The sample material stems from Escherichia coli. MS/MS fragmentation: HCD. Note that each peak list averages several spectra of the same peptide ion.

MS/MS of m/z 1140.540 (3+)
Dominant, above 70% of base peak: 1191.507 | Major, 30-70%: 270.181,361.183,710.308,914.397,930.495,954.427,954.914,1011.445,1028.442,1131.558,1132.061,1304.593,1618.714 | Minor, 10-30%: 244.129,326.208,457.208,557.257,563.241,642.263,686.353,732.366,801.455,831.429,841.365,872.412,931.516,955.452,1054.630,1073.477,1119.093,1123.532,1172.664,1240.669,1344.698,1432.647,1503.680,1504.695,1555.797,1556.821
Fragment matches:
y3 361.183
y5 563.241
y6 710.308
y8 914.397
y9 1028.442
y10 1191.507
y11 1304.593
y12 1432.647
y13 1503.680
y14 1618.714
b3 270.181
b8 801.455
b9 930.495
int(PSENVD) 642.263
y13 13C 1504.695
Peptide call: VVAIFAEAEPFTPSENVDAQLYNGFFSDADR (prob. 90%)
Modifications: none
Formula: C155H223N37O51
Matched intensity: 50%
Order not shown by the fragments: V1-A3, I4-A8, P10-V17, G24-F25, S27-D28, A29-R31